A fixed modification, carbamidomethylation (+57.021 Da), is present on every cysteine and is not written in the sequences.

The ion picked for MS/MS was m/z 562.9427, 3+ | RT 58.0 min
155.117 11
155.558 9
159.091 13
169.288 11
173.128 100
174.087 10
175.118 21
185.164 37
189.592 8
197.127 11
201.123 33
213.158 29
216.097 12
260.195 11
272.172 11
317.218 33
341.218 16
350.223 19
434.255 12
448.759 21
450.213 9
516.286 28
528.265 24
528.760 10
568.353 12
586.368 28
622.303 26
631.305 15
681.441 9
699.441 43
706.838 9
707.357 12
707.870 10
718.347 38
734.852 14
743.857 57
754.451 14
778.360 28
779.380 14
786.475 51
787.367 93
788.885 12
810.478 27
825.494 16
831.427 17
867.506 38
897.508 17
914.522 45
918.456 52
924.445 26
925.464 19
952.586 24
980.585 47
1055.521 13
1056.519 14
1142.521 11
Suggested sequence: LSGWTSHSISDGNGLR 0.99
PTMs: none; Monoisotopic mass: 1685.8121 Da; Precursor mass error: -3.5 ppm; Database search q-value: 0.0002; Residues the ladder does not order: G3-W4, T5-S6, G12-L15
Fragment matches: 173.128 a2, 787.367 y15^2, 743.857 y14^2, 918.456 y9, 718.347 y7, 201.123 b2, 778.360 y15-18^2, 516.286 y5, 622.303 y12^2, 528.265 y10^2, 175.118 y1, 831.427 y8, 631.305 y6, 734.852 y14-18^2, 1056.519 b10, 159.091 W immonium, 1055.521 y10, 528.760 b10^2, 706.838 y13-17^2

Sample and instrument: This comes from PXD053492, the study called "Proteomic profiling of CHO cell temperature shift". Species of origin: Cricetulus griseus. Conditions of this sample: strain: CHO-K1 (monoclonal antibody producing); material: cells; medium: SFM-II; treatment: temperature shift to 31 °C. Digested with trypsin. MS instrument: Orbitrap Eclipse | fragmentation: HCD.